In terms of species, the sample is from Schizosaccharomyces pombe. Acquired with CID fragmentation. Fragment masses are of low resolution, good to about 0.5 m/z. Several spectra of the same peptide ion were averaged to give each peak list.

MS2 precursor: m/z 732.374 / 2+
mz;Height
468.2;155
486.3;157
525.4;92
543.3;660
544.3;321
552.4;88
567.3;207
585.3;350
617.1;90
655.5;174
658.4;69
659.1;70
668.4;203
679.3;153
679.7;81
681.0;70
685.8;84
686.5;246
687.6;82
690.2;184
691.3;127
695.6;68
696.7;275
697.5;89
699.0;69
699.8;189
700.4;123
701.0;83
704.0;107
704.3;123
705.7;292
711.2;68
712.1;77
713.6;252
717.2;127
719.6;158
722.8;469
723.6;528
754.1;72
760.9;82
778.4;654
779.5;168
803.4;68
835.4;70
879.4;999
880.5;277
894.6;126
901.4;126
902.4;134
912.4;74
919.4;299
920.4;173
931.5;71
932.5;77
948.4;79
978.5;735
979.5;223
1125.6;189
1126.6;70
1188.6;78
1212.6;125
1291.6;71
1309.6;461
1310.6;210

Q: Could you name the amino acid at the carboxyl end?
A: Lysine, symbol K.

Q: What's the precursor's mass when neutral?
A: First m/z − 1.00728, then × 2: 1462.733 Da.

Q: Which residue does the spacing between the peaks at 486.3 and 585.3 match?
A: A gap of 99.0 fits valine (V), residue mass 99.1.

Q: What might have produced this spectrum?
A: GPPSFVTPEYIEK, probability 0.99

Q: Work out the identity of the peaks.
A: 552.4 y4 | 778.4 y6 | 879.4 y7 | 978.5 y8 | 1125.6 y9 | 1212.6 y10 | 1309.6 y11 | 655.5 y11++ | 704.0 y12++ | 486.3 b5 | 585.3 b6 | 912.4 b9 | 1188.6 b11 | 1291.6 y11-H2O | 468.2 b5-H2O | 567.3 b6-H2O | 668.4 b7-H2O | 658.4 a7 | 723.6 prec-H2O++ | 779.5 y6 M+1 | 880.5 y7 M+1 | 979.5 y8 M+1 | 1126.6 y9 M+1 | 1310.6 y11 M+1

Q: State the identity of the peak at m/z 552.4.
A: m/z 552.4 is due to y4, that is, the last 4 residues (YIEK), charge 1+.

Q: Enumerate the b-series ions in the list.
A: b5, b6, b9 and b11.

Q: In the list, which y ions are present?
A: y4, y6, y7, y8, y9, y10, y11 and y12.

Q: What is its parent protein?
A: Probable RNA exonuclease C9B6.11c (SPBC9B6.11c, Q9Y7M8), residues 54 to 66.